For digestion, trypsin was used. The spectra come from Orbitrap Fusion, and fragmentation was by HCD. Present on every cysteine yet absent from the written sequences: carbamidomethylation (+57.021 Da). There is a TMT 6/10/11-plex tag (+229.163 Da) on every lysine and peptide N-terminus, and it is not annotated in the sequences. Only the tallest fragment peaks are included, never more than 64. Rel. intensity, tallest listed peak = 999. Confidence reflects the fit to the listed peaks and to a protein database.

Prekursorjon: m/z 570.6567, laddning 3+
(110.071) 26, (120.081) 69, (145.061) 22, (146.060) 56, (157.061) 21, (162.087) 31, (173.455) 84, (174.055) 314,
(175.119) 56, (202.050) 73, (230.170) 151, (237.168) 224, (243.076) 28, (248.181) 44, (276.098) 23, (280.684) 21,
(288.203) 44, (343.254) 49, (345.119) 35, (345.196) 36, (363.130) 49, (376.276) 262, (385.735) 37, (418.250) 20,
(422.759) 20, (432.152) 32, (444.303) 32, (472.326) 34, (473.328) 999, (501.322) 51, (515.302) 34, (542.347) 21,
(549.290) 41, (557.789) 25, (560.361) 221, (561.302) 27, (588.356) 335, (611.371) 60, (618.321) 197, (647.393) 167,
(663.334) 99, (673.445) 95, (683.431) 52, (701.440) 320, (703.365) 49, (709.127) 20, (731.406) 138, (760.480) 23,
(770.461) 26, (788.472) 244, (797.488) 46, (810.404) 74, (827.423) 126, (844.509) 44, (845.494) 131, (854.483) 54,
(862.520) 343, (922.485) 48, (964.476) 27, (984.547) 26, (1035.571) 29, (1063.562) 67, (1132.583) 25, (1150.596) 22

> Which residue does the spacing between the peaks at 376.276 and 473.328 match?
The gap equals 97.052 and corresponds to proline (P), which has a residue mass of 97.053.

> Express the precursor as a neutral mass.
Multiplying (m/z − 1.00728) by 3 gives a neutral mass of 1708.948 Da.

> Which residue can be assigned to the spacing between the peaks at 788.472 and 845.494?
Spacing 57.022 -> glycine (G), residue mass 57.021.

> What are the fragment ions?
376.276 y1 +K, 473.328 y2 +P, 237.168 y2 2+, 560.361 y3 +S, 280.684 y3 2+, 647.393 y4 +S, 922.485 y6 +GW[Dioxidation], 343.254 b1 +L, 444.303 b2 +T, 501.322 b3 +G, 588.356 b4 +S, 701.440 b5 +L, 788.472 b6 +S, 845.494 b7 +G, 1063.562 b8 +W[Dioxidation], 1150.596 b9 +S, 542.347 y3-H2O, 683.431 b5-H2O, 770.461 b6-H2O, 1132.583 b9-H2O, 673.445 a5, 760.480 a6, 1035.571 a8, 145.061 int GS, 276.098 int GW[Dioxidation], 345.119 int SGW[Dioxidation]-H2O, 363.130 int SGW[Dioxidation], 230.170 cleaved tag

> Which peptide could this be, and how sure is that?
LTGSLSGW[Dioxidation]SSPK (high)

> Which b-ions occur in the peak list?
b1, b2, b3, b4, b5, b6, b7, b8 and b9.

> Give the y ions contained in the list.
y1, y2, y3, y4 and y6.

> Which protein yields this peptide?
Aconitate hydratase, mitochondrial (ACO2, Q99798), residues 234 to 245.

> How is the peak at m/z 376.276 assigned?
For m/z 376.276, the assignment is y1: the last residue (K), charge 1+.